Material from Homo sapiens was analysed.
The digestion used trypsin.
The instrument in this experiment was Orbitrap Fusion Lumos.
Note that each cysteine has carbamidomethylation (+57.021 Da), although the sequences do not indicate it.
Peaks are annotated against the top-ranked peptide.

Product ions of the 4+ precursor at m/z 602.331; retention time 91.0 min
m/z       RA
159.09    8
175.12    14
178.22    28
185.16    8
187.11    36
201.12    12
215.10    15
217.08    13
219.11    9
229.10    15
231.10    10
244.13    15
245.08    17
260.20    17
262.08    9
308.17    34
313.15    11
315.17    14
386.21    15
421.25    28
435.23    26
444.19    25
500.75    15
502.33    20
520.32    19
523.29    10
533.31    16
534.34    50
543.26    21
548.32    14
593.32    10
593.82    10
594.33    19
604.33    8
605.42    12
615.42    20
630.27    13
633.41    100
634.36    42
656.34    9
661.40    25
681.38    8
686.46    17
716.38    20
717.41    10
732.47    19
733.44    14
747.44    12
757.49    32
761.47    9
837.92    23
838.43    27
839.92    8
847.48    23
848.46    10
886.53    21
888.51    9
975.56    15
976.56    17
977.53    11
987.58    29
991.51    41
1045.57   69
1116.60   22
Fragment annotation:
  260.20 y2 +LK
  533.31 y4 +CI
  634.36 y5 +T
  847.48 y7 +NV
  1045.57 y9 +PT
  523.29 y9²⁺
  1116.60 y10 +A
  837.92 y15²⁺
  308.17 b3 +LGH
  421.25 b4 +I
  534.34 b5 +L
  633.41 b6 +V
  732.47 b7 +V
  976.56 b9 +DE
  681.38 b13²⁺
  716.38 b20³⁺
  605.42 a6
  313.15 int. PTN
  315.17 int. ADK
  838.43 y15²⁺ M+1
Proposed sequence: LGHILVVDEADKAPTNVTCILK
Estimated probability: 0.99
Mods: only the fixed ones
Cleavages seen: 12 of 21
Protein: von Willebrand factor A domain-containing protein 8 (VWA8, A3KMH1)
Protein's organism: Homo sapiens